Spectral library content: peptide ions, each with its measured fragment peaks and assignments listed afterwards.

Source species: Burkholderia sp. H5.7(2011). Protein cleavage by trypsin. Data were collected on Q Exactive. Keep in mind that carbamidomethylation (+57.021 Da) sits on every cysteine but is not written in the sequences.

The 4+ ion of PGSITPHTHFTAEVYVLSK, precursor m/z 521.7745
147.11 33 y1
155.08 21 b2
157.10 48
171.08 20
175.12 30
185.09 21
187.14 13
189.09 37
201.12 24
208.88 13
216.14 17 y2-H2O
217.08 73
221.13 14
232.14 14
234.15 79 y2
235.14 42
242.11 24 b3
249.12 20
263.14 33
327.20 15 a4
332.11 55
337.19 15 b4-H2O
347.23 74 y3
355.20 16 b4
364.15 15
377.53 13
386.86 38
392.87 19 b11 3+
432.26 42
438.23 15 b5-H2O
446.30 51 y4
450.74 17
455.73 15 b9-H2O 2+
456.24 19 b5
464.73 38 b9 2+
513.32 22
538.27 18 b10 2+
560.66 16
579.33 99
579.79 25 b11-H2O 2+
581.99 39
588.79 18 b11 2+
599.39 99
609.36 80 y5
611.00 23
615.30 17 b12-H2O 2+
624.31 21 b12 2+
642.42 21
674.83 16
679.82 15 b13-H2O 2+
680.37 100
688.83 52 b13 2+
691.32 21
708.43 30 y6
732.41 20
774.40 13
791.40 12
827.45 97
828.47 13
840.49 25
872.49 23
908.50 13
921.42 16
942.47 18
Estimated probability: 99%